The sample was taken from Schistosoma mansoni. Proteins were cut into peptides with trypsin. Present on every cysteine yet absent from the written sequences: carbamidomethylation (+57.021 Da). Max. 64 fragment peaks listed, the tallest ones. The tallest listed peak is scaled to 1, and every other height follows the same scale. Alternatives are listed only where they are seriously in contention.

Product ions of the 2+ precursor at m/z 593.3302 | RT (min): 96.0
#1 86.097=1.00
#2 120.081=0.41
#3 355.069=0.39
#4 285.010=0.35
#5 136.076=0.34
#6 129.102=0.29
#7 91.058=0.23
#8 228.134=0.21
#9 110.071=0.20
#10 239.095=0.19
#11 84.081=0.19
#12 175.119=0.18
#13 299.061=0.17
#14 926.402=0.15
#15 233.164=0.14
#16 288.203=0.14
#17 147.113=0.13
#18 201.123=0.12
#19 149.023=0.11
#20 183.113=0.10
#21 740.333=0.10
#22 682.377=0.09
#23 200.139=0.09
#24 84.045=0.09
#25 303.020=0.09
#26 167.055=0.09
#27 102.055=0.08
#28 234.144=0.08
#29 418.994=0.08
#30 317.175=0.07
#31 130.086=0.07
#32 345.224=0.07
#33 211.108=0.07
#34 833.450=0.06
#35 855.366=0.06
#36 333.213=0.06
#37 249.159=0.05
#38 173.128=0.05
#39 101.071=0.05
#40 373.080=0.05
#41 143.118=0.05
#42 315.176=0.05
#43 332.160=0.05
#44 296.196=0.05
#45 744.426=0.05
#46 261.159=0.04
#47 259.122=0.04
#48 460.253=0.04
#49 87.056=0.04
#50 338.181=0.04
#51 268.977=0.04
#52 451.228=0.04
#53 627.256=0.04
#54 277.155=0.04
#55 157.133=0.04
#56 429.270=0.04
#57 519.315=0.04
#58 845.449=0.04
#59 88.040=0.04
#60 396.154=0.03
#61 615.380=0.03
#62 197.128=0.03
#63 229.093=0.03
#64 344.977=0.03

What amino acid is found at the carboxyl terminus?
Lysine (K)

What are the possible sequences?
- LNLYYSVVSK | 0.99

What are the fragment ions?
imm. L/I 86.10, imm. Y 136.08, y1-H2O 129.10, b2 228.13, imm. K-NH3 84.08, y1 147.11, y6 682.38, a2 200.14, y2 234.14, y1-NH3 130.09, b2-NH3 211.11, y3 333.21, imm. N 87.06, y5 519.32

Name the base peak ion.
At m/z 86.097 the ion is imm. L/I, which denotes the immonium ion of leucine or isoleucine.